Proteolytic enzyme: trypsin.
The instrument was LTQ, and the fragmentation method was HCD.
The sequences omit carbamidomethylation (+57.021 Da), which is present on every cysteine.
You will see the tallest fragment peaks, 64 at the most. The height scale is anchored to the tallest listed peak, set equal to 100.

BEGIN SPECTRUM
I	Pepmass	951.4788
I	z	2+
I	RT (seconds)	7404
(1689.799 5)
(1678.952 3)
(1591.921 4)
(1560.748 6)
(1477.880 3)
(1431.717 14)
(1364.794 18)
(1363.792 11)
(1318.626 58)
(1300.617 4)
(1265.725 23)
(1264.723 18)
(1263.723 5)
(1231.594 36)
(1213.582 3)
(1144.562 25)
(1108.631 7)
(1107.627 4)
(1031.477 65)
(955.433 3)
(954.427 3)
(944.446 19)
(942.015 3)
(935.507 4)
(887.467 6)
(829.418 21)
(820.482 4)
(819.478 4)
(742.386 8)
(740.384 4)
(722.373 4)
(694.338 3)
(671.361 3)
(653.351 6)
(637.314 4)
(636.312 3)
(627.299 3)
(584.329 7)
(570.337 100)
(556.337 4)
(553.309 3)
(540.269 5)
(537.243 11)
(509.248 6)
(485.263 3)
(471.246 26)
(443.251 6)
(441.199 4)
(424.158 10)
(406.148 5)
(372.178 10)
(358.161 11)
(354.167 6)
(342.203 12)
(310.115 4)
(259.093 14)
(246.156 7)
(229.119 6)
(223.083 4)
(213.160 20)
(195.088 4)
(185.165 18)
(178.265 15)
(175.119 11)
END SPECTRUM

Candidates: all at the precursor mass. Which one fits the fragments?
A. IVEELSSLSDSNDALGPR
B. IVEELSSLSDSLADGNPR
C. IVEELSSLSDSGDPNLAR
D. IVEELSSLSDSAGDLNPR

C, which is IVEELSSLSDSGDPNLAR.

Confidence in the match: 99%
Fragment annotation: y1 (175.119), a2 (185.165), b2 (213.160), int VE (229.119), y2 (246.156), int EE (259.093), b3 (342.203), int EEL-H2O (354.167), int VEE (358.161), int EEL (372.178), a4 (443.251), b4 (471.246), y5-NH3 (553.309), a5 (556.337), y5 (570.337), b5 (584.329), b6-H2O (653.351), b6 (671.361), b7-H2O (740.384), y7 (742.386), y8 (829.418), y9 (944.446), y10 (1031.477), y11 (1144.562), y12-H2O (1213.582), y12 (1231.594), y13-H2O (1300.617), y13 (1318.626), y14 (1431.717), y15 (1560.748), y16 (1689.799)